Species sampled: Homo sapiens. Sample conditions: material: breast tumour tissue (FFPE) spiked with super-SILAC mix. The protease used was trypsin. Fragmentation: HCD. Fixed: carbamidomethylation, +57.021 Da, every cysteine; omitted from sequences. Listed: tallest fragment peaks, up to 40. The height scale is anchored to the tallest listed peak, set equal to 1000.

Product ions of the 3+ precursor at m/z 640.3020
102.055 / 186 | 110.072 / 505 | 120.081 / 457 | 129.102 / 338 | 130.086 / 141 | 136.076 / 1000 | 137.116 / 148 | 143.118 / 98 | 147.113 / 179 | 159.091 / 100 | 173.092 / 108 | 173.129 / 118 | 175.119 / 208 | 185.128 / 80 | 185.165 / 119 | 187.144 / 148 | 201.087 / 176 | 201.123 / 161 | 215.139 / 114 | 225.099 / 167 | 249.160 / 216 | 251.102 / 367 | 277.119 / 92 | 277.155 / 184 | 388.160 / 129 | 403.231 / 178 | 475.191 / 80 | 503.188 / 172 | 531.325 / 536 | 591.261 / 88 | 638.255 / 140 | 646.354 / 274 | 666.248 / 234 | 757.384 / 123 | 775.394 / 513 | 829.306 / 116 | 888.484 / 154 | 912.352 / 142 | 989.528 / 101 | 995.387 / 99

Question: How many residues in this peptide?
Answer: Peptide length = 15 residues.

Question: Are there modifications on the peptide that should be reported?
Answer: Yes. Modification list: deamidation on Q10.

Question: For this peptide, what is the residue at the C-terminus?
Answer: K = lysine.

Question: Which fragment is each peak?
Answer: 147.11 [y1]; 531.33 [y4]; 646.35 [y5]; 775.39 [y6]; 888.48 [y7]; 989.53 [y8]; 503.19 [b4]; 666.25 [b5]; 829.31 [b6]; 129.10 [y1-H2O]; 130.09 [y1-NH3]; 757.38 [y6-H2O]; 912.35 [b7-H2O]; 251.10 [a2]; 475.19 [a4]; 638.26 [a5]; 187.14 [internal TI-CO]; 215.14 [internal TI]; 225.10 [internal SH]; 388.16 [internal YSH]; 110.07 [imm H]; 136.08 [imm Y]

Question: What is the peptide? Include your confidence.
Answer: DYSHYYTTIQ(deam)DLRDK (almost certain, 99%)

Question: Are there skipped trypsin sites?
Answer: n = 1; after R13.

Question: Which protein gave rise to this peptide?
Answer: Keratin, type I cytoskeletal 19 (KRT19, P08727), residues 126 to 140.